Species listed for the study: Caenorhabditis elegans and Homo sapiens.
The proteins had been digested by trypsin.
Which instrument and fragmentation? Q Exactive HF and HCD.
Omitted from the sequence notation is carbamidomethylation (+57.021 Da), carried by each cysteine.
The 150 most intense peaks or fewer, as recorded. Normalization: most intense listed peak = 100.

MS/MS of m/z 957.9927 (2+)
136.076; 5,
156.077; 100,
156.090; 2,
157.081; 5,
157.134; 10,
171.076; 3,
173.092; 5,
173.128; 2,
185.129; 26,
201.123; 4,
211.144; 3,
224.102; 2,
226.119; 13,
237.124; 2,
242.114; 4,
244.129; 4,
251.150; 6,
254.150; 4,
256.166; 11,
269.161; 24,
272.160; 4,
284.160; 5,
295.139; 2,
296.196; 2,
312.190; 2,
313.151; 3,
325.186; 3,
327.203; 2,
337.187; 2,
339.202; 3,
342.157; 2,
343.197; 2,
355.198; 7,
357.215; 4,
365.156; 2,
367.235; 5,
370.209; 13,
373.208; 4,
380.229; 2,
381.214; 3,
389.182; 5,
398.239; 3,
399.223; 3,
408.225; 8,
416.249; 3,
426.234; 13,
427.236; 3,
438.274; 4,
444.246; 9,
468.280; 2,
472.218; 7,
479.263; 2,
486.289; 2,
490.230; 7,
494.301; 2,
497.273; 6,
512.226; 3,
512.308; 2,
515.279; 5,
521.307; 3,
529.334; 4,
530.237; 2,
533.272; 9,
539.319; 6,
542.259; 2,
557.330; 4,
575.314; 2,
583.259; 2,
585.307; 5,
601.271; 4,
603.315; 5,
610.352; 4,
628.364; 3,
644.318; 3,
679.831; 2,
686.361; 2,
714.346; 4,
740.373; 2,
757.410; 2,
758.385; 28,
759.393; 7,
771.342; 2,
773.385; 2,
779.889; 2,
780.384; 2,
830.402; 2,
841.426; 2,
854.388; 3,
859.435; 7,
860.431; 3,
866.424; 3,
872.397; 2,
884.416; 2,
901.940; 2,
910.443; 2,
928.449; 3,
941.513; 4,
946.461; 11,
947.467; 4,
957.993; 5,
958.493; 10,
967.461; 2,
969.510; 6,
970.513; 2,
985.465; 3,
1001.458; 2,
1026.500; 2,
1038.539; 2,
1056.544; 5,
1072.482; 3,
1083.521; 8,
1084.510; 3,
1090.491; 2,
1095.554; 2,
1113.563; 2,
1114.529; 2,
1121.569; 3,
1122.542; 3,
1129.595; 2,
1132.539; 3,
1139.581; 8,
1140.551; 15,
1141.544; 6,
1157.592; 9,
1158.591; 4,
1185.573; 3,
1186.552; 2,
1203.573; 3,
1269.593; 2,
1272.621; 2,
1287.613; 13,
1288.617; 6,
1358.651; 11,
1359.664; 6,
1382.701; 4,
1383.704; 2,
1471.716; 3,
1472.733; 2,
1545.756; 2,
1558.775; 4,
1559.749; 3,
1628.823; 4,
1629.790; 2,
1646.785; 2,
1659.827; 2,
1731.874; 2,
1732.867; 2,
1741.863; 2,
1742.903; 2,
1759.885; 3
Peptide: LAATSLAFGHSTPQYTLH
Est. probability: 0.99
Modifications: none; Elemental formula: C87H131N23O26; Theoretical neutral mass: 1913.9636 Da; Share of listed intensity explained: 73%; Backbone bonds with an ion: 15 of 17; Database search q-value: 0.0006; Organism: Caenorhabditis elegans; Peptide ends: one end was not made by the enzyme; Stretches of unproven order: L1-A2, P13-Q14
Annotated peaks: 136.076 is Imm-Y; 156.077 is y1+; 157.081 is y1+ iso1; 157.134 is a2+; 173.092 is internal AT; 173.128 is internal SL-CO; 185.129 is b2+; 201.123 is internal SL; 226.119 is internal PQ; 244.129 is internal AAT; 251.150 is y2-H2O+; 254.150 is internal SLA-H2O; 256.166 is b3+; 269.161 is y2+; 272.160 is internal SLA; 339.202 is b4-H2O+; 342.157 is internal FGH; 357.215 is b4+; 370.209 is y3+; 373.208 is internal ATSL; 389.182 is internal PQY; 416.249 is a5+; 426.234 is b5-H2O+; 427.236 is b5-H2O+ iso1; 444.246 is b5+; 490.230 is internal TPQY; 529.334 is a6+; 533.272 is y4+; 539.319 is b6-H2O+; 542.259 is y9++; 557.330 is b6+; 603.315 is internal PQYTL; 610.352 is b7-H2O+; 628.364 is b7+; 644.318 is y11++; 679.831 is y12++; 740.373 is y6-H2O+; 757.410 is b8-H2O+; 758.385 is y6+; 759.393 is y6+ iso1; 773.385 is b15++; 779.889 is y14++; 780.384 is y14++ iso1; 830.402 is y15++; 841.426 is y7-H2O+; 859.435 is y7+; 860.431 is y7+ iso1; 928.449 is y8-H2O+; 946.461 is y8+; 947.467 is y8+ iso1; 957.993 is p++; 958.493 is p++ iso1; 969.510 is b10+; 970.513 is b10+ iso1; 1038.539 is b11-H2O+; 1056.544 is b11+; 1083.521 is y9+; 1122.542 is y10-H2O+; 1129.595 is a12+; 1139.581 is b12-H2O+; 1140.551 is y10+; 1157.592 is b12+; 1158.591 is b12+ iso1; 1269.593 is y11-H2O+; 1287.613 is y11+; 1288.617 is y11+ iso1; 1358.651 is y12+; 1359.664 is y12+ iso1; 1382.701 is b14+; 1383.704 is b14+ iso1; 1471.716 is y13+; 1545.756 is b15+; 1558.775 is y14+; 1628.823 is b16-H2O+; 1629.790 is b16-NH3+; 1646.785 is b16+; 1659.827 is y15+; 1741.863 is b17-H2O+; 1742.903 is b17-NH3+; 1759.885 is b17+